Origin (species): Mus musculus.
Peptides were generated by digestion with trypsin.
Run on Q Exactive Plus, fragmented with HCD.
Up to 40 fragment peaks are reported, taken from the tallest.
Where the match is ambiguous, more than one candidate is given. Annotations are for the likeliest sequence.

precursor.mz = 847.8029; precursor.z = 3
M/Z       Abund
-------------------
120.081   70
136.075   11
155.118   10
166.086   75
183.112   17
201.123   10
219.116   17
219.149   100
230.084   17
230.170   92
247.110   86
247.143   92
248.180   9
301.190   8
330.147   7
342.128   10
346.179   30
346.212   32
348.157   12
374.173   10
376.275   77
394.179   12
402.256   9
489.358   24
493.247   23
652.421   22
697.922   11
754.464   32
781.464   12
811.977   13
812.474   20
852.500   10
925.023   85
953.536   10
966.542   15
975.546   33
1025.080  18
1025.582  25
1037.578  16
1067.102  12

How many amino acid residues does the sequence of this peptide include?
18 amino acid residues.

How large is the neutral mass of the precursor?
The calculation (m/z − 1.00728) × 3 returns 2540.387 Da.

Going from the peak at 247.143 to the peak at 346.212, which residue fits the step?
That is a gap of 99.069, so it matches valine (V) (residue mass 99.068).

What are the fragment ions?
y1 376.28, y2 489.36, y3 652.42, y4 781.46, y5 852.50, y6 966.54, y7 1037.58, y8++ 697.92, y9++ 754.46, y10++ 811.98, y12++ 925.02, y13++ 975.55, y14++ 1025.08, b2 247.14, b3 346.21, b4 493.25, a2 219.15, internal VT-H2O 183.11, internal VT 201.12, internal VM[+15.9949]-CO 219.12, internal VM[+15.9949] 247.11, internal M[+15.9949]VT-H2O 330.15, internal PED 342.13, internal VVM[+15.9949] 346.18, internal M[+15.9949]VT 348.16, internal PEDLK[+229.1629] 812.47, F immonium 120.08, Y immonium 136.08, cleaved tag 230.17, y14++ iso1 1025.58

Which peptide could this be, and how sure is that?
FVVM[+15.9949]VTPEDLK[+229.1629]ANAEYIK[+229.1629]
Match confidence: high

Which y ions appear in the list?
y1, y2, y3, y4, y5, y6, y7, y8, y9, y10, y12, y13 and y14.

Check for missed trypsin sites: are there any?
Cleavage did not occur after K11; the total is 1.